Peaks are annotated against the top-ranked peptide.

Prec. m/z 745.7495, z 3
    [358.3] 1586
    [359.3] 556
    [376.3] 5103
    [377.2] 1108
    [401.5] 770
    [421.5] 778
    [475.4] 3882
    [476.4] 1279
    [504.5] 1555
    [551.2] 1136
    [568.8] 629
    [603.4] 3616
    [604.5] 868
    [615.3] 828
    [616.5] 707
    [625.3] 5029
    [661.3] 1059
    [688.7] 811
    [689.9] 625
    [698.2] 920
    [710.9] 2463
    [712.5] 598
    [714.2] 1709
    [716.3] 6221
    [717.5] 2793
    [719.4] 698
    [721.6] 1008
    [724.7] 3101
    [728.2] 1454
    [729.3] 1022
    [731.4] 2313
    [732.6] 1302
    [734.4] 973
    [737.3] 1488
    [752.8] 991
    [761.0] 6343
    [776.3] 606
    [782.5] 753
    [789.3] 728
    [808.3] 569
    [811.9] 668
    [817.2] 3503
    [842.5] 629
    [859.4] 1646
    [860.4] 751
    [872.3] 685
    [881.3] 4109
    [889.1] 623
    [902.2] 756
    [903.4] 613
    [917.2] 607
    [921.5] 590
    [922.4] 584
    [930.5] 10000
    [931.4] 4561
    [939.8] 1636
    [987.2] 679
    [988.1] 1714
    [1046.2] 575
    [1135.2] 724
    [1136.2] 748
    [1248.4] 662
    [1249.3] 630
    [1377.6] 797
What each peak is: [(376.3, "y1 +K[TMT6plex]"), (475.4, "y2 +V"), (603.4, "y3 +Q"), (731.4, "y4 +Q"), (551.2, "y7^2 +LQQ"), (939.8, "y14^2"), (358.3, "b1 +[TMT6plex]-Q"), (615.3, "b3 +PC[Carbamidomethyl]"), (716.3, "b4 +T"), (504.5, "b7^2 +PPP"), (625.3, "b9^2 +QL"), (752.8, "b11^2 +QQ"), (817.2, "b12^2 +Q"), (881.3, "b13^2 +Q"), (930.5, "b14^2 +V"), (842.5, "y5-NH3"), (921.5, "b14-H2O^2"), (377.2, "y1 iso1"), (476.4, "y2 iso1"), (604.5, "y3 iso1")]
Putative peptide: [TMT6plex]-QPC[Carbamidomethyl]TPPPQLQQQQVK[TMT6plex]
Match probability: 0.99
Mods: a TMT 6/10/11-plex tag on the N-terminus, carbamidomethylation on C3 and a TMT 6/10/11-plex tag on K15 | Chemical formula: C92[13C]8H165N25[15N]2O28S | Matched intensity: 52% | Cleavages seen: 10 of 14 | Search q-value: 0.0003 | Source protein: Cornifin-B (SPRR1B, P22528) | Protein positions: 8-22 | Species: Homo sapiens | Measured neutral mass: 2234.227 Da

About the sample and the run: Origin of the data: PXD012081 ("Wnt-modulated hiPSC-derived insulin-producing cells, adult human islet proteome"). Sampled organism(s): Homo sapiens. Sample conditions: run type: fraction series; material: hiPSC-derived pancreatic endocrine cells and adult pancreatic islets (mixed in TMT pool); extract: basic pH reversed-phase peptide fraction. Peptides were generated by digestion with trypsin. The peptide ions were fragmented by CID; the mass spectrometer was Orbitrap Fusion. Expect fragment mass errors of up to 0.5 m/z.